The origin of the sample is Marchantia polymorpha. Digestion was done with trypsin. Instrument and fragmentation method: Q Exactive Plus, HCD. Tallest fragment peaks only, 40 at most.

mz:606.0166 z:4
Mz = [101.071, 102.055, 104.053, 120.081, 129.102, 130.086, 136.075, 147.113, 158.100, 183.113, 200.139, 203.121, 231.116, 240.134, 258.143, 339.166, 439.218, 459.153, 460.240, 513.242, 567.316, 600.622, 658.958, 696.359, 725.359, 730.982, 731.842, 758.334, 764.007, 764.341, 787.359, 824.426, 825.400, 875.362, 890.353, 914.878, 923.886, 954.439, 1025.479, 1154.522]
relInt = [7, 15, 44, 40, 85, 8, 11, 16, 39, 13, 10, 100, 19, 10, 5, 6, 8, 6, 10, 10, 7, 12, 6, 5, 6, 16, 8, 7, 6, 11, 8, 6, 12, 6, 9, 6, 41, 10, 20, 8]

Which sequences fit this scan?
MVSEKPMDDSFEAEEEKYEK (confident, 99%)

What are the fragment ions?
147.113  y1+
439.218  y3+
567.316  y4+
696.359  y5+
825.400  y6+
954.439  y7+
1025.479  y8+
513.242  y8++
1154.522  y9+
875.362  y14++
923.886  y15++
658.958  y16+++
730.982  y18+++
764.007  y19+++
231.116  b2+
129.102  y1-H2O+
130.086  y1-NH3+
258.143  y2-H2O+
914.878  y15-H2O++
203.121  a2+
459.153  internal PMDD
102.055  immonium E
104.053  immonium M
120.081  immonium F
136.075  immonium Y
764.341  y19+++ isotope

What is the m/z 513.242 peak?
You are looking at y8++ at m/z 513.242, which corresponds to the last 8 residues (AEEEKYEK), charge 2+.

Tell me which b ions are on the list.
b2.

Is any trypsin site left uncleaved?
Cleavage was missed after K17, for a total of 1.